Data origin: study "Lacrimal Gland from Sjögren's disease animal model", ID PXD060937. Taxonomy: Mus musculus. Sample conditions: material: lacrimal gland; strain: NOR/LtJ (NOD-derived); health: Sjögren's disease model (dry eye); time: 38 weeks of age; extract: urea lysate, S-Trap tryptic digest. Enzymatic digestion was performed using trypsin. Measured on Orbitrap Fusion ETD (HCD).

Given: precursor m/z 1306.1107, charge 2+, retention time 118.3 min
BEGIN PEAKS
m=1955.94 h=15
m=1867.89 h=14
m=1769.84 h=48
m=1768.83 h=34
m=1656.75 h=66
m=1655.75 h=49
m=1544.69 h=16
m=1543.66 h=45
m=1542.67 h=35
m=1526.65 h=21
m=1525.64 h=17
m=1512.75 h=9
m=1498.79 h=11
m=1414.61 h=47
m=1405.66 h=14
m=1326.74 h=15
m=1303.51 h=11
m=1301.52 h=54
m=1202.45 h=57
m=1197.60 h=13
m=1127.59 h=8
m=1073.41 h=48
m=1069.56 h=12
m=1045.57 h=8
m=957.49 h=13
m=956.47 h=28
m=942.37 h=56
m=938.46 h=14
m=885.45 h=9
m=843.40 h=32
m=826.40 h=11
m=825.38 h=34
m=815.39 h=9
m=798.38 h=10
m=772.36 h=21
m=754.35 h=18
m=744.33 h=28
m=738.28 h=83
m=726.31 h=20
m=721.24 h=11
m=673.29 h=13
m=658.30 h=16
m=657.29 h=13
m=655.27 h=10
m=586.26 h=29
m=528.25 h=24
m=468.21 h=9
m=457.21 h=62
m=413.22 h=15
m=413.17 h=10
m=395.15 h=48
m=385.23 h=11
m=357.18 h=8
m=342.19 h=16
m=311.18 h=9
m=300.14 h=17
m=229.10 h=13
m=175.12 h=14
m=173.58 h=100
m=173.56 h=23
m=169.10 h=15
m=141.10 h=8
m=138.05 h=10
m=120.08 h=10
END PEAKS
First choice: APMLDESVIIQLVEMGFPMDAC[+45.9877]R - very strong
Molecular formula: C112H183N27O34S5 | Mass error: +1.7 ppm | Cleavages seen: 17 of 22 | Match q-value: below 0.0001 | Neutral mass: 2610.207 Da | Stretches of unproven order: A1-P2, G16-F17, P18-D20, A21-C22
Labelled peaks:
- 738.28: y(6)
- 1656.75: y(14) isotope
- 457.21: PMLD internal
- 1202.45: y(10)
- 942.37: y(8)
- 1301.52: y(11)
- 1655.75: y(14)
- 1073.41: y(9)
- 395.15: y(3)
- 1769.84: y(15) isotope
- 1414.61: y(12)
- 1543.66: y(13) isotope
- 1542.67: y(13)
- 825.38: b(8)-H2O
- 1768.83: y(15)
- 843.40: b(8)
- 586.26: PMLDE internal
- 744.33: b(7)
- 956.47: b(9)
- 528.25: b(5)
- 1526.65: y(13)-NH3 isotope
- 726.31: b(7)-H2O
- 1525.64: y(13)-NH3
- 300.14: b(3)
- 342.19: PML internal
- 169.10: b(2)
- 413.22: b(4)
- 938.46: b(9)-H2O
- 175.12: y(1)
- 1867.89: y(16)
- 229.10: PM internal
- 673.29: PMLDES internal
- 657.29: b(6)
- 1197.60: b(11)
- 1069.56: b(10)
- 385.23: a(4)
- 721.24: y(6)-NH3
- 120.08: imm F
- 141.10: a(2)